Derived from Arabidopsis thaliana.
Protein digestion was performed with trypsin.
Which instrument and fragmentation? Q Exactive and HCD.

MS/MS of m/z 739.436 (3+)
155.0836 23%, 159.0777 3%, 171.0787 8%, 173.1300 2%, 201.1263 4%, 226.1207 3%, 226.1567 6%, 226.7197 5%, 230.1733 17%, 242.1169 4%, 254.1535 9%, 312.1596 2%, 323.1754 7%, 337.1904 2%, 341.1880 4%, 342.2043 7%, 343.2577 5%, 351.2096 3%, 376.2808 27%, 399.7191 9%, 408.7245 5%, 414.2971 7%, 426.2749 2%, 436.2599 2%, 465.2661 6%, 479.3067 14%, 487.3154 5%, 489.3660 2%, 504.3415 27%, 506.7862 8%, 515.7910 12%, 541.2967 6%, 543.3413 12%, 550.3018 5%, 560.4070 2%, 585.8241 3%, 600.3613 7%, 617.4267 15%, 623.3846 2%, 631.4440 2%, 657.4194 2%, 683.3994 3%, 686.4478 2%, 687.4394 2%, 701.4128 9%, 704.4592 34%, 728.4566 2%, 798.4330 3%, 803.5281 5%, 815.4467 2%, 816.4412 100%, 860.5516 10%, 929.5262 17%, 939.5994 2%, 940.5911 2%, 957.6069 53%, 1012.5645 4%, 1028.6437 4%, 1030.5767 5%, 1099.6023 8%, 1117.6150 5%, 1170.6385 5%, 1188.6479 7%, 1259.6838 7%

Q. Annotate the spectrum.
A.
- 155.0836: internal PG
- 159.0777: internal GT
- 173.1300: internal SL-28
- 201.1263: internal SL
- 226.1207: internal APG
- 230.1733: tag ion
- 254.1535: internal PGV
- 341.1880: internal PGVS
- 343.2577: b(1)
- 376.2808: y(1)
- 414.2971: b(2)
- 479.3067: y(7)^2+
- 487.3154: y(2)-17
- 504.3415: y(2)
- 543.3413: b(3)
- 600.3613: b(4)
- 617.4267: y(3)
- 683.3994: b(5)-18
- 686.4478: y(4)-18
- 687.4394: y(4)-17
- 701.4128: b(5)
- 704.4592: y(4)
- 798.4330: b(6)-18
- 803.5281: y(5)
- 816.4412: b(6)
- 860.5516: y(6)
- 929.5262: b(7)
- 939.5994: y(7)-18
- 940.5911: y(7)-18 isotope
- 957.6069: y(7)
- 1012.5645: b(8)-18
- 1028.6437: y(8)
- 1030.5767: b(8)
- 1099.6023: b(9)-18
- 1117.6150: b(9)
- 1170.6385: b(10)-18
- 1188.6479: b(10)
- 1259.6838: b(11)

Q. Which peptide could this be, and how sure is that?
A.
- [TMT6plex]-LAEGTDITSAAPGVSLQK[TMT6plex] [99%]

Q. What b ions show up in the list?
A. b1, b2, b3, b4, b5, b6, b7, b8, b9, b10 and b11.

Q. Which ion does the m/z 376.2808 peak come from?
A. That's y(1) at m/z 376.2808, in other words the last residue (K), charge 1+.

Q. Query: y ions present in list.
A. y1, y2, y3, y4, y5, y6, y7 and y8.

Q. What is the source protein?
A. Peroxiredoxin-2F, mitochondrial (PRXIIF, Q9M7T0), residues 33 to 50; number of other genes with the same peptide: 1.